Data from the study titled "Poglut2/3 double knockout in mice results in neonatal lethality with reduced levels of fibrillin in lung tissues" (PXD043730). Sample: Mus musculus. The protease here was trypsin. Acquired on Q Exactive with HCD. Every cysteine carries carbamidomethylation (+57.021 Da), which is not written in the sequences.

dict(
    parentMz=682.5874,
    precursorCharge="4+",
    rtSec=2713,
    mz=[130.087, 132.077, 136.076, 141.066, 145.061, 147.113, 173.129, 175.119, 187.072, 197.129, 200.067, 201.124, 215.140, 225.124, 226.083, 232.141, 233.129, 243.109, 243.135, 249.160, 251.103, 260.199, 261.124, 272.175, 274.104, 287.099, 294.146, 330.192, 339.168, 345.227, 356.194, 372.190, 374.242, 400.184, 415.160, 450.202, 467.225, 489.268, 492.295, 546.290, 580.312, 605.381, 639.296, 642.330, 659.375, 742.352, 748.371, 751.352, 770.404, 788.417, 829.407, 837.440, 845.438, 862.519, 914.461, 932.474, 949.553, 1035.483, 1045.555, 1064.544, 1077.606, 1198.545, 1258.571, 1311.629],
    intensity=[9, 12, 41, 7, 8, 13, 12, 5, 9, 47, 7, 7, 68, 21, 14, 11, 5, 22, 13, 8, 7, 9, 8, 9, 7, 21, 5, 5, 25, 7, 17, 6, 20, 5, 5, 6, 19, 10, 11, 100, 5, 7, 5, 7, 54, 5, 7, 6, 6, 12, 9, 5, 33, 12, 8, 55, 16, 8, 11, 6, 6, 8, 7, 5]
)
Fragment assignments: 147.11 is y1 +K, 260.20 is y2 +L, 374.24 is y3 +N, 489.27 is y4 +D, 546.29 is y5 +G, 659.38 is y6 +L, 330.19 is y6++, 788.42 is y7 +E, 845.44 is y8 +G, 932.47 is y9 +S, 1045.56 is y10 +L, 748.37 is y19+++, 243.14 is b2 +EL, 130.09 is y1-NH3, 770.40 is y7-H2O, 914.46 is y9-H2O, 225.12 is b2-H2O, 339.17 is b3-H2O, 467.23 is b4-H2O, 580.31 is b5-H2O, 1258.57 is b10-H2O, 751.35 is b12-H2O++, 215.14 is a2, 145.06 is internal SG, 173.13 is internal LS-CO, 187.07 is internal GE, 201.12 is internal LS, 243.11 is internal NQ, 274.10 is internal SGE, 287.10 is internal GDN, 356.19 is internal LNQ, 400.18 is internal LGDN, 136.08 is immonium Y
Top hit: ELNQLEDRYDKDYLSGELGDNLK, probability 0.99
Molecular formula: C117H183N31O44 | Precursor error: +6.2 ppm | Cleavages seen: 12 of 22 | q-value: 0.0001 | Source protein: Fibrillin-1 (Fbn1, Q61554) | Protein positions: 2843-2865 | Taxon: Mus musculus